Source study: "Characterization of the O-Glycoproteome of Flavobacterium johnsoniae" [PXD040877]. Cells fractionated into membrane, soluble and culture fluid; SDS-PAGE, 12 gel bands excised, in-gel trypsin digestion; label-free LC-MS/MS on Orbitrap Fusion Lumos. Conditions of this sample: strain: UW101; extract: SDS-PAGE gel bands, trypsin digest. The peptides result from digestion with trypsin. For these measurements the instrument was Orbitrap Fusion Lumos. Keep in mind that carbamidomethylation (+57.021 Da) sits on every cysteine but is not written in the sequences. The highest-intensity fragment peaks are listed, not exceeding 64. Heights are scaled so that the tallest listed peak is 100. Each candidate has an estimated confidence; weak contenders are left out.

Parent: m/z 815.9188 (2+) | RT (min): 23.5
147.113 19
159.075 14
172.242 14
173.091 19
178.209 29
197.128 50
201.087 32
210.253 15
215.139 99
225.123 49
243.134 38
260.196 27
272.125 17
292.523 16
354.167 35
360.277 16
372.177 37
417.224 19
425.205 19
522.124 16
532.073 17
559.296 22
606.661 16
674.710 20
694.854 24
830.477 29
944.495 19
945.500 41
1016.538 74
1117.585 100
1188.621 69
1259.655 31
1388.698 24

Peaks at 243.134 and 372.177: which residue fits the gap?
It works out to 129.043, which fits glutamate (E) (residue mass 129.043).

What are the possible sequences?
EIEAATADDKNNVLK [confident, 99%]

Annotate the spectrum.
1117.585: y10, 215.139: a2, 1016.538: y9, 1188.621: y11, 225.123: b2-H2O, 945.500: y8, 243.134: b2, 372.177: b3, 354.167: b3-H2O, 201.087: internal EA, 1259.655: y12, 830.477: y7, 260.196: y2, 694.854: y13++, 1388.698: y13, 559.296: y10++, 147.113: y1, 173.091: internal AT, 425.205: b4-H2O, 272.125: internal EAA

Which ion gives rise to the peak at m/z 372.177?
mz=372.177; ion=b3; description=the first 3 residues (EIE), charge 1+

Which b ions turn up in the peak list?
b2 and b3.

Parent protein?
Glycine dehydrogenase (decarboxylating) (gcvP, A5FMT0), residues 871 to 885.

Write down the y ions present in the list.
y1, y2, y7, y8, y9, y10, y11, y12 and y13.